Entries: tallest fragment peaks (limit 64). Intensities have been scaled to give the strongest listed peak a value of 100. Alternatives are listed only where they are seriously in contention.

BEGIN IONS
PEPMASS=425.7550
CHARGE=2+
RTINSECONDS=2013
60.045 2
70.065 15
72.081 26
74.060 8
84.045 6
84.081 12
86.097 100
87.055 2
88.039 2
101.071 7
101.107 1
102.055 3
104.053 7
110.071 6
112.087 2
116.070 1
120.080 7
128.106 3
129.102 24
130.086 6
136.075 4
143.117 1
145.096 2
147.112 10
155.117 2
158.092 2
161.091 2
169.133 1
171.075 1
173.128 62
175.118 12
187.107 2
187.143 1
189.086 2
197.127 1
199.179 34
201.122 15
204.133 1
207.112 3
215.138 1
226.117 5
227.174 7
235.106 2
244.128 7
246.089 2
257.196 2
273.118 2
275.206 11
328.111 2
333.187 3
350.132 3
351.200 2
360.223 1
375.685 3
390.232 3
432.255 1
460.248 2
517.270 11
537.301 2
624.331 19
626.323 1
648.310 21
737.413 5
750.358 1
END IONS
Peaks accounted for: imm S 60.045; imm K-NH3 84.081; imm L/I 86.097; imm D 88.039; imm K 101.107; imm F 120.080; y1-H2O 129.102; y1-NH3 130.086; y1 147.112; a2 199.179; b2 227.174; y2-H2O 257.196; y2 275.206; internal-SFD 350.132; y3 390.232; y4 537.301; y5 624.331; y6 737.413
ID: LLSFDKK (confident, 99%)
Calculated mass: 849.4960 Da | Mass error: -0.7 ppm | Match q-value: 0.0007 | Measured neutral mass: 849.495 Da | Stretches of unproven order: none

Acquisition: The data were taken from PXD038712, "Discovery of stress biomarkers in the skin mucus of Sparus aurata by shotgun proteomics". Taxonomy: Sparus aurata. Recorded for this sample: material: skin mucus; treatment: hypoxia. Protease for the digest: trypsin. Data were collected on Q Exactive.